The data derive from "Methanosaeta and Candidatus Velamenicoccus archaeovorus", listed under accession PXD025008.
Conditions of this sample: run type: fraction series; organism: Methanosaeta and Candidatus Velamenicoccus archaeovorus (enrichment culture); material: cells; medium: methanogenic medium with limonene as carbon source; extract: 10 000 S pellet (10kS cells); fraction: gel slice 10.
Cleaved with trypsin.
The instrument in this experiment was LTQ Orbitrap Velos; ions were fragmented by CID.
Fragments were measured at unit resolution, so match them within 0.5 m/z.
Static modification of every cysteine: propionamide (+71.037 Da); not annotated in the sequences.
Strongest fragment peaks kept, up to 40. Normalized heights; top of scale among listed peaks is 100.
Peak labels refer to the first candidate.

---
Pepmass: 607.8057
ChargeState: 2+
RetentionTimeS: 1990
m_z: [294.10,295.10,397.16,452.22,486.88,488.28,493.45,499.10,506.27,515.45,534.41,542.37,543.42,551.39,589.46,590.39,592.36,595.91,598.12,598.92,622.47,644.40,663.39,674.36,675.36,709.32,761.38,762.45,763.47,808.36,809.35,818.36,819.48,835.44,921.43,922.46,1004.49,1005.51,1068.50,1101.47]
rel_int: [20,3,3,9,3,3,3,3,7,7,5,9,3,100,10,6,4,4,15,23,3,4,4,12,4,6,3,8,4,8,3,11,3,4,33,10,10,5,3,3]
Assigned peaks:
  294.10 y2
  397.16 b4
  488.28 y4-H2O
  506.27 y4
  542.37 y11-H2O^2
  551.39 y11^2
  598.92 prec-H2O^2
  674.36 y6
  675.36 y6 13C
  709.32 b8
  761.38 y7
  818.36 y8
  819.48 y8 13C
  921.43 b10
  922.46 b10 13C
  1004.49 y10
  1005.51 y10 13C
  1068.50 b11
  1101.47 y11
Leading candidate: IPGEGSPAPDFK (0.99)
PTMs: none | Matched intensity: 71% | Backbone bonds with an ion: 8 of 11 | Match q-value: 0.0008 | Order not shown by the fragments: G3-E4, P7-A8, P9-D10